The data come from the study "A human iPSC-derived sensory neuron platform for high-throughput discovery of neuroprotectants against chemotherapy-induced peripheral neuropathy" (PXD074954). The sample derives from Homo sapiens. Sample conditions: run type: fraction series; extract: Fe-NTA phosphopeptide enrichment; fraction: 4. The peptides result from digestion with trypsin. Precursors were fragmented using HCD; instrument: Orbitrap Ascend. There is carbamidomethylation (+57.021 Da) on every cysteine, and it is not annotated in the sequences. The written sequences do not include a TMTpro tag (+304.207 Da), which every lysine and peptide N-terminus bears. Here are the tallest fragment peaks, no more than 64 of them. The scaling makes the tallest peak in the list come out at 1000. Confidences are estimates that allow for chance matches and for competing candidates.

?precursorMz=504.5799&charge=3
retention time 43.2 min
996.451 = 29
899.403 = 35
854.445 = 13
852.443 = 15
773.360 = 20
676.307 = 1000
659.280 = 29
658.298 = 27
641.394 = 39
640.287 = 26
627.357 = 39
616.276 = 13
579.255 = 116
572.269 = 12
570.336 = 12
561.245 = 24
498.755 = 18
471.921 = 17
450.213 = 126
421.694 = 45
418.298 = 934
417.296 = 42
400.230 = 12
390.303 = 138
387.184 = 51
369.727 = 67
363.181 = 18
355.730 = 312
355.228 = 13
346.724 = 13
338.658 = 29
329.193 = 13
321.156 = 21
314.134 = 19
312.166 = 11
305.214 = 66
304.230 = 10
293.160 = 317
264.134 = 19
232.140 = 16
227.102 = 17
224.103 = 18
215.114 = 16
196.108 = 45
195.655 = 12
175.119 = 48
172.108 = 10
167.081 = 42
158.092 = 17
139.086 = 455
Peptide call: IPGS(+79.97)PPESMGR
Confidence: 0.99
Modifications: phosphorylation on S4
Calculated mass: 1510.7176 Da
Precursor error: +0.2 ppm
Bonds covered: 8 of 10
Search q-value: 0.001
From protein: Rab GDP dissociation inhibitor beta (GDI2, P50395)
Observed mass: 1510.718 Da
Order not shown by the fragments: P2-S4
Peaks accounted for: y1-NH3 158.09, y1 175.12, y2-NH3 215.11, internal PE 227.10, y2 232.14, cleaved tag 305.21, internal PES 314.13, y6(2+) 338.66, y3 363.18, y7(2+) 387.18, a1 390.30, b1 418.30, y8-H3PO4(2+) 421.69, y4 450.21, precursor-H3PO4(3+) 471.92, y5-H2O 561.25, y5 579.26, b4-H3PO4 641.39, y6-H2O 658.30, y6-NH3 659.28, y6 676.31, y7 773.36, y9-H3PO4 899.40, y10-H3PO4 996.45